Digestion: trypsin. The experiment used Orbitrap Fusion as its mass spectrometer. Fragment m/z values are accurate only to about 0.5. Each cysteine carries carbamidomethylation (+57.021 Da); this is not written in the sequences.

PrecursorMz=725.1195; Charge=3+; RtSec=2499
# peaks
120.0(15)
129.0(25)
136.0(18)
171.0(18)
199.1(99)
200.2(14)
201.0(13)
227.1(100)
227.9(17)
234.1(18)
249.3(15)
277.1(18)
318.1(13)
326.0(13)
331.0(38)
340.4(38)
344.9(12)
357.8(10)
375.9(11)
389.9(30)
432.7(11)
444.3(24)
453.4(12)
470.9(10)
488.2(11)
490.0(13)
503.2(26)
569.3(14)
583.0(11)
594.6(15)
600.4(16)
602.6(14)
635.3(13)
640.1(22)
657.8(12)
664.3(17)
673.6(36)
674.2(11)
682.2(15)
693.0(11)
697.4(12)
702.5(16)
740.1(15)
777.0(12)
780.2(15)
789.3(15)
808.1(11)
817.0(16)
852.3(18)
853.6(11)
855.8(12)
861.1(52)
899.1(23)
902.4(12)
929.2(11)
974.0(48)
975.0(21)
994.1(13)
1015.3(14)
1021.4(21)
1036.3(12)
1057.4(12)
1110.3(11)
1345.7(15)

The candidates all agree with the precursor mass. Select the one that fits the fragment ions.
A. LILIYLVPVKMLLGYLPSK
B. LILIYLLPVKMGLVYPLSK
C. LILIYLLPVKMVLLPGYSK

A (LILIYLVPVKMLLGYLPSK). How many b and y ions does each candidate match? 13 for A, 7 for B and 10 for C.

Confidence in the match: 0.99
Identified fragments: 234.1 is y2, 331.0 is y3, 444.3 is y4, 664.3 is y6, 1345.7 is y12, 673.6 is y12^2, 861.1 is y15^2, 974.0 is y17^2, 227.1 is b2, 340.4 is b3, 453.4 is b4, 129.0 is y1-H2O, 199.1 is a2, 136.0 is imm. Y